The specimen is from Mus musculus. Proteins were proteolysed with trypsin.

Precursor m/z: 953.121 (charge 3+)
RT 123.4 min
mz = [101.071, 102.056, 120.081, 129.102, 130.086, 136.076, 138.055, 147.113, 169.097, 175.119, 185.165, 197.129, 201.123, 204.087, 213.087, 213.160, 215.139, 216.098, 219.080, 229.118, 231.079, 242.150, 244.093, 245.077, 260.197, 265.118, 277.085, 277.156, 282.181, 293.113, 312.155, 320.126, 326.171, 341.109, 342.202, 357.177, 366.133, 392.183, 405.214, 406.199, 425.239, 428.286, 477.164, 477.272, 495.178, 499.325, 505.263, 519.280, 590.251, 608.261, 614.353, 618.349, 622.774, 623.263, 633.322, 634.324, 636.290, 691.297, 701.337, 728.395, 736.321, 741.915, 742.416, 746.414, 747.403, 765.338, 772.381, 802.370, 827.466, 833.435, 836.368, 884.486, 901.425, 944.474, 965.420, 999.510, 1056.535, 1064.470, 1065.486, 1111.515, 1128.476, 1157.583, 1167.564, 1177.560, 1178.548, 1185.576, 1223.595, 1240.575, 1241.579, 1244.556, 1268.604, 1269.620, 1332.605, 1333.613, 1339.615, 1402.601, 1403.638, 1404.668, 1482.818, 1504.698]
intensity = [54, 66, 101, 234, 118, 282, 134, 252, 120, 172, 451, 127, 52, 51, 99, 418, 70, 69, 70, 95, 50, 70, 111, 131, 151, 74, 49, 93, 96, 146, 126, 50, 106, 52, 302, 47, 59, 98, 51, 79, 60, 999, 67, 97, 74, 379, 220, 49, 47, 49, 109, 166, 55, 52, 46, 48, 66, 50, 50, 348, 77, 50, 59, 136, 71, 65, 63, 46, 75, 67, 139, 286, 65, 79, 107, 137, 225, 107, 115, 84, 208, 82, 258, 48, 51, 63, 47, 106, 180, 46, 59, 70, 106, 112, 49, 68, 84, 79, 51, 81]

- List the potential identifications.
    IVEYLQSYDEITAM(ox)T(fo)GDGVNDAPALK, 90%

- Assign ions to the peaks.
  147.113: y1
260.197: y2
428.286: y4
499.325: y5
614.353: y6
728.395: y7
827.466: y8
884.486: y9
999.510: y10
1056.535: y11
1185.576: y12
1332.605: y13
1403.638: y14
1504.698: y15
213.160: b2
342.202: b3
505.263: b4
618.349: b5
746.414: b6
833.435: b7
1111.515: b9
1240.575: b10
129.102: y1-H2O
130.086: y1-NH3
1167.564: y12-H2O
1268.604: y13-CH4SO
185.165: a2
477.272: a4
169.097: int(AP)
197.129: int(IT-H2O)
201.123: int(VE-CO)
215.139: int(IT)
216.098: int(QS)
219.080: int(AM(ox))
229.118: int(VE)
242.150: int(LQ)
245.077: int(DE)
265.118: int(EY-CO)
277.085: int(M(ox)T(fo))
277.156: int(YL)
282.181: int(PAL)
293.113: int(EY)
320.126: int(TAM(ox))
366.133: int(SYD)
392.183: int(VEY)
405.214: int(YLQ)
406.199: int(EYL)
101.071: immonium Q
102.056: immonium E
136.076: immonium Y
1333.613: y13 M+1

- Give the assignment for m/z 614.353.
  The signal at m/z 614.353 corresponds to y6, namely the last 6 residues (DAPALK), charge 1+.

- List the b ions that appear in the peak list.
  b2, b3, b4, b5, b6, b7, b9 and b10.

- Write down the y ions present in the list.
  y1, y2, y4, y5, y6, y7, y8, y9, y10, y11, y12, y13, y14 and y15.

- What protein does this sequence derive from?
  Sarcoplasmic/endoplasmic reticulum calcium ATPase 1 (Atp2a1, Q8R429), residues 687 to 712.